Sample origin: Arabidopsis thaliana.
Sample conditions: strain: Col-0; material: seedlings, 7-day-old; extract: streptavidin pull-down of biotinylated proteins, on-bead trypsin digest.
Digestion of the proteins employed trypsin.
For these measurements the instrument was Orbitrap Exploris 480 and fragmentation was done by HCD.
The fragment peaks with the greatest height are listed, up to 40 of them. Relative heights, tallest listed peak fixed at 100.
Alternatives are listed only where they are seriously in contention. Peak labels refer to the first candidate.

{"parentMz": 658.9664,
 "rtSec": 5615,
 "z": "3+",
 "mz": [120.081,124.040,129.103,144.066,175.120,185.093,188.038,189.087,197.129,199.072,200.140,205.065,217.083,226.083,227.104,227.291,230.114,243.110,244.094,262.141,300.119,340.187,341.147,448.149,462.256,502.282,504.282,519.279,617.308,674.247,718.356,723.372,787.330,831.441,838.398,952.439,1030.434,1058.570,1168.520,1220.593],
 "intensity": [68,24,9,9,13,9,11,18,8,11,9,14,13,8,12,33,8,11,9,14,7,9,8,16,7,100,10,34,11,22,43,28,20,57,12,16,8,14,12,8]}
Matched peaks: 262.14 [y_2], 462.26 [y_4], 519.28 [y_5], 723.37 [y_7], 838.40 [y_8], 952.44 [y_9], 1168.52 [y_11], 217.08 [b_2], 129.10 [y_1-H2O], 199.07 [b_2-H2O], 300.12 [b_3-H2O], 189.09 [a_2], 120.08 [F immonium]
Candidates, best first:
* DTTTQLFSENN[+0.9840]GFGSIDK | 90%
PTMs: deamidation on N11
Formula: C84H127N21O34
Precursor mass error: -4.1 ppm
Bonds covered: 8 of 17
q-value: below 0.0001
Measured neutral mass: 1973.877 Da
Residues the ladder does not order: D1-T2, T3-F7, S8-E9, G12-F13, S15-I16, D17-K18